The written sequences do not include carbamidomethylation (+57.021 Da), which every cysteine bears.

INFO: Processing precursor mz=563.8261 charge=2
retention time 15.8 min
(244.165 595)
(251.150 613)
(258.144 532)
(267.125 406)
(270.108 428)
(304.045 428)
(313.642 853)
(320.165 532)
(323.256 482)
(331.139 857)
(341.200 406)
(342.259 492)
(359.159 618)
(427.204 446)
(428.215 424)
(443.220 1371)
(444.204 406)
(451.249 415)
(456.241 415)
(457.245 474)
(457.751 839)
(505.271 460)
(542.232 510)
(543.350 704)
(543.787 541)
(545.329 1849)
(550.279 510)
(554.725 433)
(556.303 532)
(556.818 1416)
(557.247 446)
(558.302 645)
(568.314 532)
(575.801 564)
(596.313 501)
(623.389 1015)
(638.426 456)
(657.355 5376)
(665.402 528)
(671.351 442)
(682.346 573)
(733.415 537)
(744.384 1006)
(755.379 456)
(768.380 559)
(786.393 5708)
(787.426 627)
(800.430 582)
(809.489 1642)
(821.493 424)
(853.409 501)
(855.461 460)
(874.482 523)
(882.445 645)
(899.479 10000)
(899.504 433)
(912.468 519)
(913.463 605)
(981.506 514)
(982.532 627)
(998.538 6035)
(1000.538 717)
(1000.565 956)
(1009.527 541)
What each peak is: 443.220 is y3 +HMR, 556.303 is y4 +I, 657.355 is y5 +T, 786.393 is y6 +E, 899.479 is y7 +L, 998.538 is y8 +V, 821.493 is b7, 768.380 is y6-18, 882.445 is y7-17, 251.150 is internal-IH
ID: KVLETIHMR (99%)
Modifications: none
Elemental formula: C49H87N15O13S
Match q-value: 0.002
Measured neutral mass: 1125.638 Da
Residues whose order the peaks leave open: M8-R9

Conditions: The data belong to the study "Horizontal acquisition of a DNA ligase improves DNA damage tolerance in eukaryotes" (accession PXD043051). Source organism: Adineta vaga. Sample details: material: whole animal soluble protein extract. Digestion of the proteins employed trypsin. The peptides were measured on timsTOF Pro.